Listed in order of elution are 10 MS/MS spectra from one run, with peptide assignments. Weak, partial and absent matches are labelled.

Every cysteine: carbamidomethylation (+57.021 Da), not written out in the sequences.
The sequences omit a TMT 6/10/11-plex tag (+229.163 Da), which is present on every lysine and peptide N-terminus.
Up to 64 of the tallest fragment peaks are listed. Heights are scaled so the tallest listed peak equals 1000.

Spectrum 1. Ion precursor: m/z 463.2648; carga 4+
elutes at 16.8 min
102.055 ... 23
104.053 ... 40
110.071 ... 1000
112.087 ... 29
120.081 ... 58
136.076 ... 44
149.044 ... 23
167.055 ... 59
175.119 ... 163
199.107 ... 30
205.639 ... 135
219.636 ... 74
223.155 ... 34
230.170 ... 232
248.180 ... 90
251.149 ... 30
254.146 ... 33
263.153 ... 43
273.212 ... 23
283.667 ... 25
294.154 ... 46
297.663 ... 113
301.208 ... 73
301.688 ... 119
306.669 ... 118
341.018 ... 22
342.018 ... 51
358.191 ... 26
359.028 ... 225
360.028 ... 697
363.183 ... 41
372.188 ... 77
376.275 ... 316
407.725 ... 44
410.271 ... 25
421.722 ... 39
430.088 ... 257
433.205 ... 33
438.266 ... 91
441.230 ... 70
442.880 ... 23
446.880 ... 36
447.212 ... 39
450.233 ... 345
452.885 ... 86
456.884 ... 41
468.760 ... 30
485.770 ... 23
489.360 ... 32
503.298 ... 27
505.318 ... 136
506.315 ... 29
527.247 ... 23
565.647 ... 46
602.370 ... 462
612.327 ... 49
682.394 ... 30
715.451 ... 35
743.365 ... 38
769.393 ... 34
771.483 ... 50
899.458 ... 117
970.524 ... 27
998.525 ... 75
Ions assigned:
| m/z | ion |
|---|---|
| 376.275 | y(1) |
| 505.318 | y(2) |
| 602.370 | y(3) |
| 301.688 | y(3)²⁺ |
| 715.451 | y(4) |
| 301.208 | b(1) |
| 438.266 | b(2) |
| 219.636 | b(2)²⁺ |
| 263.153 | b(3)²⁺ |
| 612.327 | b(4) |
| 306.669 | b(4)²⁺ |
| 743.365 | b(5) |
| 372.188 | b(5)²⁺ |
| 421.722 | b(6)²⁺ |
| 899.458 | b(7) |
| 450.233 | b(7)²⁺ |
| 998.525 | b(8) |
| 254.146 | b(3)-H2O²⁺ |
| 297.663 | b(4)-H2O²⁺ |
| 363.183 | b(5)-H2O²⁺ |
| 441.230 | b(7)-H2O²⁺ |
| 273.212 | a(1) |
| 410.271 | a(2) |
| 223.155 | int HL-CO |
| 251.149 | int HL |
| 294.154 | int GVH |
| 104.053 | imm. M |
| 110.071 | imm. H |
| 230.170 | whole tag |
Peptide candidates: {"AHSSMVGVHLPQ[Deamidated]K": "near certain, 99%"}
Backbone bonds with an ion: 12 of 12
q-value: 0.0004

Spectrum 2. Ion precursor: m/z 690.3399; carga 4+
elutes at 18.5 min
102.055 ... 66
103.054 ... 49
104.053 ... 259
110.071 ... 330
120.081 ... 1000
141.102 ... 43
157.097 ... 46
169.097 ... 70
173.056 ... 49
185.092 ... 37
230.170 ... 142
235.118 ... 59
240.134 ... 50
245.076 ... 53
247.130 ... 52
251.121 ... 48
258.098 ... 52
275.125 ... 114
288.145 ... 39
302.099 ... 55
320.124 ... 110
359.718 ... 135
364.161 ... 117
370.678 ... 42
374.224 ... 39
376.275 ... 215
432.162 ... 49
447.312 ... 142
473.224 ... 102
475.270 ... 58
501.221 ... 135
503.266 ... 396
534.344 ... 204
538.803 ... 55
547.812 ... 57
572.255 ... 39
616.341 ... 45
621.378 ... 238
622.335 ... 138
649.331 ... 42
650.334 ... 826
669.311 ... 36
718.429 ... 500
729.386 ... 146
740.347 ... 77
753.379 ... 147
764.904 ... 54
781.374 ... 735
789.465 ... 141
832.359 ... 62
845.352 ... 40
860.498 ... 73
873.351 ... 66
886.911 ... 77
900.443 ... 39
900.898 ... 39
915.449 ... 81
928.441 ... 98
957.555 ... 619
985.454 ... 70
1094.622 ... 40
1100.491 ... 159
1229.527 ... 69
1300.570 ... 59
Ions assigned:
| m/z | ion |
|---|---|
| 376.275 | y(1) |
| 447.312 | y(2) |
| 534.344 | y(3) |
| 621.378 | y(4) |
| 718.429 | y(5) |
| 359.718 | y(5)²⁺ |
| 789.465 | y(6) |
| 860.498 | y(7) |
| 957.555 | y(8) |
| 1094.622 | y(9) |
| 547.812 | y(9)²⁺ |
| 616.341 | y(10)²⁺ |
| 729.386 | y(12)²⁺ |
| 764.904 | y(13)²⁺ |
| 915.449 | y(16)²⁺ |
| 374.224 | b(2) |
| 503.266 | b(3) |
| 650.334 | b(4) |
| 781.374 | b(5) |
| 928.441 | b(6) |
| 985.454 | b(7) |
| 1100.491 | b(8) |
| 1229.527 | b(9) |
| 1300.570 | b(10) |
| 832.359 | b(13)²⁺ |
| 900.898 | b(14)²⁺ |
| 538.803 | y(9)-H2O²⁺ |
| 475.270 | a(3) |
| 622.335 | a(4) |
| 753.379 | a(5) |
| 900.443 | a(6) |
| 141.102 | int AP-CO |
| 157.097 | int PS-CO |
| 169.097 | int AP |
| 173.056 | int GD |
| 185.092 | int PS |
| 235.118 | int HP |
| 240.134 | int PAA |
| 245.076 | int DE |
| 247.130 | int HH-CO |
| 275.125 | int HH |
| 302.099 | int GDE |
| 320.124 | int FGD |
| 364.161 | int PEH |
| 501.221 | int PEHH |
| 669.311 | int PEHHPA |
| 102.055 | imm. E |
| 104.053 | imm. M |
| 110.071 | imm. H |
| 120.081 | imm. F |
| 230.170 | whole tag |
Peptide candidates: {"GSEFMFGDEAPEHHPAAPSSAK via the M+1 peak": "near certain, 99%"}
Backbone bonds with an ion: 19 of 21
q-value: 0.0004

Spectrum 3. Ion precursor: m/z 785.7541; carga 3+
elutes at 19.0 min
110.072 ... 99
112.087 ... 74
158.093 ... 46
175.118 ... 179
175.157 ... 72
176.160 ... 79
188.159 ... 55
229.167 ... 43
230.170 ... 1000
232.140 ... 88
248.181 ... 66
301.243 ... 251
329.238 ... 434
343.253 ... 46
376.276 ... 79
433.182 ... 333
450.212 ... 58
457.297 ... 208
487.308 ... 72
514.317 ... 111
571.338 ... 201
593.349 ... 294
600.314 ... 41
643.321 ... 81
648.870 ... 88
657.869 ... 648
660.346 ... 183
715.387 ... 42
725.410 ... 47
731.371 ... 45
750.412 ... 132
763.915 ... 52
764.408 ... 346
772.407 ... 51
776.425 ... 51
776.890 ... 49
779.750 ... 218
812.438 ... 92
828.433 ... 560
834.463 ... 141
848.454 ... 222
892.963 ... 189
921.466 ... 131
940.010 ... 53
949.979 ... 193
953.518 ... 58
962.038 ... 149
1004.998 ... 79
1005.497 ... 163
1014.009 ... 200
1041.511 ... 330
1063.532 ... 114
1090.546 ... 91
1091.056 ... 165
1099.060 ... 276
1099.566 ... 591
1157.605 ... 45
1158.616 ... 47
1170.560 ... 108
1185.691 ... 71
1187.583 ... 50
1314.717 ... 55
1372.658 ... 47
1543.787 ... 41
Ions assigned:
| m/z | ion |
|---|---|
| 175.118 | y(1) |
| 232.140 | y(2) |
| 450.212 | y(3) |
| 660.346 | y(5) |
| 731.371 | y(6) |
| 828.433 | y(7) |
| 1185.691 | y(8) |
| 593.349 | y(8)²⁺ |
| 1314.717 | y(9) |
| 657.869 | y(9)²⁺ |
| 715.387 | y(10)²⁺ |
| 1543.787 | y(12) |
| 772.407 | y(12)²⁺ |
| 892.963 | y(15)²⁺ |
| 921.466 | y(16)²⁺ |
| 949.979 | y(17)²⁺ |
| 1014.009 | y(18)²⁺ |
| 329.238 | b(1) |
| 457.297 | b(2) |
| 514.317 | b(3) |
| 571.338 | b(4) |
| 725.410 | b(6) |
| 812.438 | b(7) |
| 1041.511 | b(10) |
| 1170.560 | b(11) |
| 764.408 | b(12)²⁺ |
| 848.454 | b(14)²⁺ |
| 953.518 | b(16)²⁺ |
| 1091.056 | b(18)²⁺ |
| 158.093 | y(1)-NH3 |
| 433.182 | y(3)-NH3 |
| 643.321 | y(5)-NH3 |
| 648.870 | y(9)-H2O²⁺ |
| 1004.998 | y(18)-H2O²⁺ |
| 1005.497 | y(18)-NH3²⁺ |
| 301.243 | a(1) |
| 779.750 | prec-H2O³⁺ |
| 487.308 | int EK |
| 112.087 | imm. R-NH3 |
| 230.170 | whole tag |
Peptide candidates: {"VQGGPGSGGDEKPAPLW[Dioxidation]GR": "very likely, 90%"}
Backbone bonds with an ion: 15 of 18
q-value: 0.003

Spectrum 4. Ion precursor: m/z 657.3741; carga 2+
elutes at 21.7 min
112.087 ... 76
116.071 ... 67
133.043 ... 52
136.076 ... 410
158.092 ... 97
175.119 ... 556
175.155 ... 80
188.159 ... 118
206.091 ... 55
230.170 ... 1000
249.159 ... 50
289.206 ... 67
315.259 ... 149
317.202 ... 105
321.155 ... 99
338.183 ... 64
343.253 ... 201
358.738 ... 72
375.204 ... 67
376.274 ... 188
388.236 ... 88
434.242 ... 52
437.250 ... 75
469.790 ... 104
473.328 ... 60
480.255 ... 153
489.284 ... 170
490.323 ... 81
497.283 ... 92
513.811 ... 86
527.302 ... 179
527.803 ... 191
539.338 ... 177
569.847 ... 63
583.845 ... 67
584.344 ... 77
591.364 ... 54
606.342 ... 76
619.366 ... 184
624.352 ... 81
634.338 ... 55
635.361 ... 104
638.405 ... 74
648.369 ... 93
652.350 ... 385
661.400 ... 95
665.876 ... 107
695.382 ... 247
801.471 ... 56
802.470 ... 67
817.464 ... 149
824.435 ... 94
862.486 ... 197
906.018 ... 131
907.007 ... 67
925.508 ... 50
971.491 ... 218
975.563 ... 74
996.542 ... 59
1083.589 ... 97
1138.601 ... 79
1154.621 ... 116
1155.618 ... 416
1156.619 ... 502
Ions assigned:
| m/z | ion |
|---|---|
| 175.119 | y(1) |
| 338.183 | y(2) |
| 661.400 | y(5) |
| 925.508 | y(7) |
| 996.542 | y(8) |
| 317.202 | b(1) |
| 388.236 | b(2) |
| 489.284 | b(3) |
| 652.350 | b(4) |
| 862.486 | b(6) |
| 975.563 | b(7) |
| 158.092 | y(1)-NH3 |
| 321.155 | y(2)-NH3 |
| 434.242 | y(3)-NH3 |
| 634.338 | b(4)-H2O |
| 289.206 | a(1) |
| 624.352 | a(4) |
| 648.369 | prec-NH3²⁺ |
| 112.087 | imm. R-NH3 |
| 136.076 | imm. Y |
| 230.170 | whole tag |
Peptide candidates: {"SATYPILYR via the M+1 peak": "very likely, 90%"}
Backbone bonds with an ion: 7 of 8
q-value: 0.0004

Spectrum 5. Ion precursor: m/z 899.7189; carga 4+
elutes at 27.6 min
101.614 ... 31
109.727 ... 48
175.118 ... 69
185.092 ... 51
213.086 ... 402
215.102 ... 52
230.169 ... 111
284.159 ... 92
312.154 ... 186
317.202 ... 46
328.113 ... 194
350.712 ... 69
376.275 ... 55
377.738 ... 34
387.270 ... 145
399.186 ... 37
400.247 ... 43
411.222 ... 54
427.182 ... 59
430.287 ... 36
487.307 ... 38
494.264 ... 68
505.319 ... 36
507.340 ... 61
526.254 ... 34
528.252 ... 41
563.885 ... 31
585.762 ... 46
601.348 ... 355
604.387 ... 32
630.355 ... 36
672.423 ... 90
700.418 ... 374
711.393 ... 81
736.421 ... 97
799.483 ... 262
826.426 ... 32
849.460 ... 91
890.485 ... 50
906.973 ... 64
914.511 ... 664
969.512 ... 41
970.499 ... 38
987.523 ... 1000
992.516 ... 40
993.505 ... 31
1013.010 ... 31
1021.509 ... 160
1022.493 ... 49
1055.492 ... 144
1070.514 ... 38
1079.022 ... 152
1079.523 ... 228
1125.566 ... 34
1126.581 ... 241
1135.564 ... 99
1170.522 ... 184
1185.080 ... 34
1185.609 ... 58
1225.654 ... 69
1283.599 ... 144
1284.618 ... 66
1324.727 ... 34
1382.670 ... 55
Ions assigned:
| m/z | ion |
|---|---|
| 175.118 | y(1) |
| 387.270 | y(3) |
| 630.355 | y(6) |
| 987.523 | y(9) |
| 494.264 | y(9)²⁺ |
| 849.460 | y(13)²⁺ |
| 906.973 | y(14)²⁺ |
| 1021.509 | y(17)²⁺ |
| 1079.022 | y(18)²⁺ |
| 1135.564 | y(19)²⁺ |
| 317.202 | b(1) |
| 430.287 | b(2) |
| 487.307 | b(3) |
| 601.348 | b(4) |
| 700.418 | b(5) |
| 799.483 | b(6) |
| 914.511 | b(7) |
| 1126.581 | b(9) |
| 1225.654 | b(10) |
| 1324.727 | b(11) |
| 969.512 | y(9)-H2O |
| 970.499 | y(9)-NH3 |
| 1070.514 | y(18)-NH3²⁺ |
| 672.423 | a(5) |
| 185.092 | int DP-CO |
| 213.086 | int DP |
| 215.102 | int VD |
| 312.154 | int VDP |
| 328.113 | int DPD |
| 411.222 | int VVDP |
| 427.182 | int VDPD |
| 711.393 | int DHTK |
| 230.169 | whole tag |
| 1079.523 | y(18)²⁺ 13C |
Peptide candidates: {"SIGNVVDPDVVIN[Deamidated]GGDDHTKDPPYGADVLR via the M+2 peak": "very likely, 90%"}
Backbone bonds with an ion: 18 of 29

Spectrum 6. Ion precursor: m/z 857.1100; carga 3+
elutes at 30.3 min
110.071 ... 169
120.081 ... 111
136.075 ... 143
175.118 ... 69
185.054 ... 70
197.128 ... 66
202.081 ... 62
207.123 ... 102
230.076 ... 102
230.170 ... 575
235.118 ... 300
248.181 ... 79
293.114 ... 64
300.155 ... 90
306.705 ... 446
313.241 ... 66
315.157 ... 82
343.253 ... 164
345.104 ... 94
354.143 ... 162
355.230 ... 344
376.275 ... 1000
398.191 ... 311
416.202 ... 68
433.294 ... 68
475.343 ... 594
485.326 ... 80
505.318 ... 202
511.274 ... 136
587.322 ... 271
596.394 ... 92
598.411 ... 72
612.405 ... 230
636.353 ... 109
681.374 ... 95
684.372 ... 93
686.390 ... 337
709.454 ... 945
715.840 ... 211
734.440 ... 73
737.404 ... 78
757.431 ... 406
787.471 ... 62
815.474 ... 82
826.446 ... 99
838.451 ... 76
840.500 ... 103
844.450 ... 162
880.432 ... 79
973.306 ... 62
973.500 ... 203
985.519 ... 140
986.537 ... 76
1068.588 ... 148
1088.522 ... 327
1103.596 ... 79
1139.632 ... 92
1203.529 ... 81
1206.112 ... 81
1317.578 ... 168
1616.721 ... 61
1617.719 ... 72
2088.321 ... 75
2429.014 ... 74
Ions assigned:
| m/z | ion |
|---|---|
| 376.275 | y(1) |
| 475.343 | y(2) |
| 612.405 | y(3) |
| 306.705 | y(3)²⁺ |
| 709.454 | y(4) |
| 355.230 | y(4)²⁺ |
| 840.500 | y(5) |
| 1068.588 | y(7) |
| 1139.632 | y(8) |
| 684.372 | y(10)²⁺ |
| 343.253 | b(1) |
| 587.322 | b(3) |
| 686.390 | b(4) |
| 757.431 | b(5) |
| 844.450 | b(6) |
| 973.500 | b(7) |
| 1088.522 | b(8) |
| 1317.578 | b(10) |
| 1616.721 | b(13) |
| 826.446 | b(6)-H2O |
| 202.081 | int DN-CO |
| 207.123 | int PH-CO |
| 230.076 | int DN |
| 235.118 | int PH |
| 300.155 | int N[Deamidated]LA |
| 345.104 | int DNN[Deamidated] |
| 110.071 | imm. H |
| 230.170 | whole tag |
| 1617.719 | b(13) 13C |
Peptide candidates: {"LEDVASEDNN[Deamidated]LADLMPHVK": "likely, 65%", "LEDVASEDN[Deamidated]NLADLMPHVK": "long shot, 30%"}
Positional isomers that this scan does not fully resolve.

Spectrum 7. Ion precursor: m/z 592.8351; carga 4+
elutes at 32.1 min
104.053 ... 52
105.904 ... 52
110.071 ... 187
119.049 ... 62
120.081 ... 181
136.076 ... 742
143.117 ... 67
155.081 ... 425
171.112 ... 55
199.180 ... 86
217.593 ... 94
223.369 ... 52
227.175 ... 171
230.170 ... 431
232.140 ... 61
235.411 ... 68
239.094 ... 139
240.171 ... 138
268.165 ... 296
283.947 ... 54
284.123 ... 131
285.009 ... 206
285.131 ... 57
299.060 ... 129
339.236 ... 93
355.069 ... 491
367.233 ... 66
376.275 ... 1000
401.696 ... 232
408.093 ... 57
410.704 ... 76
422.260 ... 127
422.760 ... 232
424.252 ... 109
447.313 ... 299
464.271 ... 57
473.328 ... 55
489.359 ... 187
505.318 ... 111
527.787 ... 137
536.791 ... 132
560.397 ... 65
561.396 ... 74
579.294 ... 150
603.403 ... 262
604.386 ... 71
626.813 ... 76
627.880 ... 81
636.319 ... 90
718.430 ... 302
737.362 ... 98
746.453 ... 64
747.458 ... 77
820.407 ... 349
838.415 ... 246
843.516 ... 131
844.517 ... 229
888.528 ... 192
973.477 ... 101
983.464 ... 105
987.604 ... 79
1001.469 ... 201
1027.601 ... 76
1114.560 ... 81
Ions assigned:
| m/z | ion |
|---|---|
| 376.275 | y(1) |
| 489.359 | y(2) |
| 603.403 | y(3) |
| 718.430 | y(4) |
| 888.528 | y(6) |
| 987.604 | y(7) |
| 627.880 | y(10)²⁺ |
| 464.271 | b(2) |
| 579.294 | b(3) |
| 636.319 | b(4) |
| 737.362 | b(5) |
| 838.415 | b(6) |
| 1001.469 | b(7) |
| 1114.560 | b(8) |
| 820.407 | b(6)-H2O |
| 983.464 | b(7)-H2O |
| 973.477 | a(7) |
| 268.165 | int LPG |
| 367.233 | int PGIV |
| 424.252 | int PGIVG |
| 136.076 | imm. Y |
| 230.170 | whole tag |
Peptide candidates: {"AYDGTTYLPGIVGLN[Deamidated]NIK": "toss-up, 60%", "AYDGTTYLPGIVGLNN[Deamidated]IK": "toss-up, 40%"}
Positional isomers that this scan does not fully resolve.

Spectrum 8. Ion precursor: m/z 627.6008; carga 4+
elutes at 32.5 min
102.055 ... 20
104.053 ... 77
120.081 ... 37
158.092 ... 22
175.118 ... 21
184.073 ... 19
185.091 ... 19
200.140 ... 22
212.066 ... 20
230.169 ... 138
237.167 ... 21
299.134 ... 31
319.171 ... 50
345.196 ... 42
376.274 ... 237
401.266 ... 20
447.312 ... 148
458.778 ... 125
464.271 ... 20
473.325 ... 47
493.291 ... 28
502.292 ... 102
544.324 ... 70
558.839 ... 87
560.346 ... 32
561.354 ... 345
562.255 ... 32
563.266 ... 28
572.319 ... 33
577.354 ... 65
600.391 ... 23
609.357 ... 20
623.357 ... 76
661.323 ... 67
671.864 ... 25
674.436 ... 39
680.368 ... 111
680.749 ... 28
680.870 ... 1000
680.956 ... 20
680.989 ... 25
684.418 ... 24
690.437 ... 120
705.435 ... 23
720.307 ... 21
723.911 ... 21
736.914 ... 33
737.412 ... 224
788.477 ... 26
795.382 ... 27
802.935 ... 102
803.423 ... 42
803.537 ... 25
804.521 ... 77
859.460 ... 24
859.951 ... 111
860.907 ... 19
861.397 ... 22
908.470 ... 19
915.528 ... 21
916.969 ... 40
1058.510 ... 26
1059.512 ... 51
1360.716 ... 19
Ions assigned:
| m/z | ion |
|---|---|
| 376.274 | y(1) |
| 447.312 | y(2) |
| 561.354 | y(3) |
| 674.436 | y(4) |
| 788.477 | y(5) |
| 345.196 | b(1) |
| 401.266 | b(3)²⁺ |
| 458.778 | b(4)²⁺ |
| 502.292 | b(5)²⁺ |
| 558.839 | b(6)²⁺ |
| 623.357 | b(7)²⁺ |
| 1360.716 | b(8) |
| 680.870 | b(8)²⁺ |
| 737.412 | b(9)²⁺ |
| 802.935 | b(10)²⁺ |
| 859.951 | b(11)²⁺ |
| 916.969 | b(12)²⁺ |
| 544.324 | y(3)-NH3 |
| 493.291 | b(5)-H2O²⁺ |
| 671.864 | b(8)-H2O²⁺ |
| 908.470 | b(12)-NH3²⁺ |
| 102.055 | imm. E |
| 104.053 | imm. M |
| 230.169 | whole tag |
Peptide candidates: {"DVKDSIEDIMNNLNAK via the M+1 peak": "near certain, 99%"}
Backbone bonds with an ion: 14 of 15
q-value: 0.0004

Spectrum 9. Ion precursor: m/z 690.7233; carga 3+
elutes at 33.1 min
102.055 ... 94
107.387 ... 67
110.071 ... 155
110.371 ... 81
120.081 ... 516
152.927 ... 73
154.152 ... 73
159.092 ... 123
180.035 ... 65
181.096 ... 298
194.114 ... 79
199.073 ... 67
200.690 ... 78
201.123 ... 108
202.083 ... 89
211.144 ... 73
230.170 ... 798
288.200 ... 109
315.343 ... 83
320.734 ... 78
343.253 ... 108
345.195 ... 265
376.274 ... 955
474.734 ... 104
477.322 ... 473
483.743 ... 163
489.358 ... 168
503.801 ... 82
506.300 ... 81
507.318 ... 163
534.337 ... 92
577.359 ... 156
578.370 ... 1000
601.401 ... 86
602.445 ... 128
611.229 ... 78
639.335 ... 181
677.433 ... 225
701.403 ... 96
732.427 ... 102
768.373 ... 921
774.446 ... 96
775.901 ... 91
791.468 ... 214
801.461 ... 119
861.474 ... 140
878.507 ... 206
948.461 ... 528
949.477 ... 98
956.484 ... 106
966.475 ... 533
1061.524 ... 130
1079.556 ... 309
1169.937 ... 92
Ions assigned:
| m/z | ion |
|---|---|
| 376.274 | y(1) |
| 477.322 | y(2) |
| 578.370 | y(3) |
| 677.433 | y(4) |
| 791.468 | y(5) |
| 878.507 | y(6) |
| 345.195 | b(1) |
| 639.335 | b(3) |
| 768.373 | b(4) |
| 966.475 | b(6) |
| 1079.556 | b(7) |
| 774.446 | y(5)-NH3 |
| 861.474 | y(6)-NH3 |
| 948.461 | b(6)-H2O |
| 201.123 | int LS |
| 202.083 | int SN |
| 102.055 | imm. E |
| 120.081 | imm. F |
| 230.170 | whole tag |
Peptide candidates: {"N[Deamidated]FFEPTLLSNVTTK": "near certain, 99%"}
Backbone bonds with an ion: 11 of 13
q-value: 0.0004

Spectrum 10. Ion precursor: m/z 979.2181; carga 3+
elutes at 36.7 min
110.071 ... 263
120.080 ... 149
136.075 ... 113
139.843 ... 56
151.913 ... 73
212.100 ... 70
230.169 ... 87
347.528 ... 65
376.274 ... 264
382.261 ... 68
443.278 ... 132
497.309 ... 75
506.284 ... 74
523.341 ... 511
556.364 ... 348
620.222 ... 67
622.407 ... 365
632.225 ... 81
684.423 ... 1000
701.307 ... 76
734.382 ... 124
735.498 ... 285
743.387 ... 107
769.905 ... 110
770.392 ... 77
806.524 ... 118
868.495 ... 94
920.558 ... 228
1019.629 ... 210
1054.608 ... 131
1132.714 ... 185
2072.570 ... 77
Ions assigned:
| m/z | ion |
|---|---|
| 376.274 | y(1) |
| 523.341 | y(2) |
| 622.407 | y(3) |
| 735.498 | y(4) |
| 806.524 | y(5) |
| 920.558 | y(6) |
| 1019.629 | y(7) |
| 1132.714 | y(8) |
| 443.278 | b(2) |
| 556.364 | b(3) |
| 684.423 | b(4) |
| 868.495 | b(6) |
| 1054.608 | b(8) |
| 120.080 | imm. F |
| 230.169 | whole tag |
Peptide candidates: {"NVLQPSSVDSQTAM[Oxidation]VLVNAIVFK via the M+1 peak": "near certain, 99%"}
Backbone bonds with an ion: 13 of 22
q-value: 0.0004

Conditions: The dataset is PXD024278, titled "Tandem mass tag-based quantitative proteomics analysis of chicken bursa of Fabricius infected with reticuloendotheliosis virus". The material is from Gallus gallus. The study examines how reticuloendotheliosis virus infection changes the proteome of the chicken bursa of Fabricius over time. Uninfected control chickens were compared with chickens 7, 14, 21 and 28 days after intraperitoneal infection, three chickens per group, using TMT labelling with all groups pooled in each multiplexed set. Recorded for this sample: strain: specific-pathogen-free chicken; material: bursa of Fabricius; fraction: 5. Proteins were proteolysed with trypsin. Measured on Q Exactive Plus (HCD).